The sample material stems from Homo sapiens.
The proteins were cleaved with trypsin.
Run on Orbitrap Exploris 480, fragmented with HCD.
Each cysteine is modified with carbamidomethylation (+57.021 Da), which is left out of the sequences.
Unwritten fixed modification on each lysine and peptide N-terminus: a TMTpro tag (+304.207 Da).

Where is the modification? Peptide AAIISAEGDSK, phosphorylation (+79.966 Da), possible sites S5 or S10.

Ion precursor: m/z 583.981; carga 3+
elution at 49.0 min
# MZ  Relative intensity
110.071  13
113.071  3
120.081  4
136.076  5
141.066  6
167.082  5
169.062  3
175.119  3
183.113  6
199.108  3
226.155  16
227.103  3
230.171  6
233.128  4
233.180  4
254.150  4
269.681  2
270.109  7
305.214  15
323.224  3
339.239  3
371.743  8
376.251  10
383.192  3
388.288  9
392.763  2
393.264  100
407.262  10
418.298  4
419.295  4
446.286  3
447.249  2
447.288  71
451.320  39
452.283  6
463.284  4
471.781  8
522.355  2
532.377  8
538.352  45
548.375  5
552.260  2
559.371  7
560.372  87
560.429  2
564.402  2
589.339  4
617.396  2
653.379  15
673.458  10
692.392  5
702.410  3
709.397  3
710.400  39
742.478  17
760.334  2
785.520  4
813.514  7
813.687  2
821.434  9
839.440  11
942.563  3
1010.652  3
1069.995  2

Modification at S5 explains y2 at 538.352, y3 at 653.379 and y4 at 710.400; modification at S10 does not. The answer is S5, corresponding to AAIIS[Phospho]AEGDSK.

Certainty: 99%
Fragment ions: 269.681 -> y2++; 305.214 -> cleaved tag; 376.251 -> b1; 419.295 -> a2; 447.288 -> b2; 451.320 -> y1; 532.377 -> a3; 538.352 -> y2; 560.372 -> b3; 653.379 -> y3; 673.458 -> b4; 692.392 -> y4-H2O; 710.400 -> y4; 742.478 -> b5-H3PO4; 813.514 -> b6-H3PO4; 821.434 -> y5-H2O; 839.440 -> y5; 942.563 -> b7-H3PO4